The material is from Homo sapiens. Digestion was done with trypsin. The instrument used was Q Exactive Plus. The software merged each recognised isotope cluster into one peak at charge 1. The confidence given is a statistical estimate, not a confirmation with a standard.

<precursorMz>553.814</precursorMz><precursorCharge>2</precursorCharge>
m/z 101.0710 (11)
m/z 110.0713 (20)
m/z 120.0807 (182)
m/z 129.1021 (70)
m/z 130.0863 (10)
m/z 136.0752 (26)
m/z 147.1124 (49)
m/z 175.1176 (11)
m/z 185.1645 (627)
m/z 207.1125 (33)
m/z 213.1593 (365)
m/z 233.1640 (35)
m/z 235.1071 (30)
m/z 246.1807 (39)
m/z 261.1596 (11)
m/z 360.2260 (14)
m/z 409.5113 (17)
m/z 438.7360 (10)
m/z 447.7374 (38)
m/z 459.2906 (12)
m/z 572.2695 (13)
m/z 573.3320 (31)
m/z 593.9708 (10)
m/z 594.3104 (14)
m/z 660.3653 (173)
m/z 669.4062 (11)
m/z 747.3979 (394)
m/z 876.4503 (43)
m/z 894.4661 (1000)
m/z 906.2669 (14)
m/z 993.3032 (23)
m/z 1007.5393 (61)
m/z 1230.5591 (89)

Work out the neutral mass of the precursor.
The expression (m/z − 1.00728) × 2 evaluates to 1105.613 Da.

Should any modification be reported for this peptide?
No reportable modification.

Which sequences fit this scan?
VLFSSNGGVVK
Confidence in the match: 0.99

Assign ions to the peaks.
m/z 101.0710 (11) [?]
m/z 110.0713 (20) [?]
m/z 120.0807 (182) [imm(F)]
m/z 129.1021 (70) [y1-H2O]
m/z 130.0863 (10) [y1-NH3]
m/z 136.0752 (26) [?]
m/z 147.1124 (49) [y1]
m/z 175.1176 (11) [?]
m/z 185.1645 (627) [a2]
m/z 207.1125 (33) [internal-FS-CO]
m/z 213.1593 (365) [b2]
m/z 233.1640 (35) [internal-LF-CO]
m/z 235.1071 (30) [internal-FS]
m/z 246.1807 (39) [y2]
m/z 261.1596 (11) [internal-LF]
m/z 360.2260 (14) [b3]
m/z 409.5113 (17) [?]
m/z 438.7360 (10) [y9-H2O^2]
m/z 447.7374 (38) [y9^2]
m/z 459.2906 (12) [y5]
m/z 572.2695 (13) [?]
m/z 573.3320 (31) [y6]
m/z 593.9708 (10) [?]
m/z 594.3104 (14) [?]
m/z 660.3653 (173) [y7]
m/z 669.4062 (11) [?]
m/z 747.3979 (394) [y8]
m/z 876.4503 (43) [y9-H2O]
m/z 894.4661 (1000) [y9]
m/z 906.2669 (14) [?]
m/z 993.3032 (23) [?]
m/z 1007.5393 (61) [?]
m/z 1230.5591 (89) [?]

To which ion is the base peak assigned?
The peak at m/z 894.4661 is the ion y9, which here means the last 9 residues (FSSNGGVVK), charge 1+.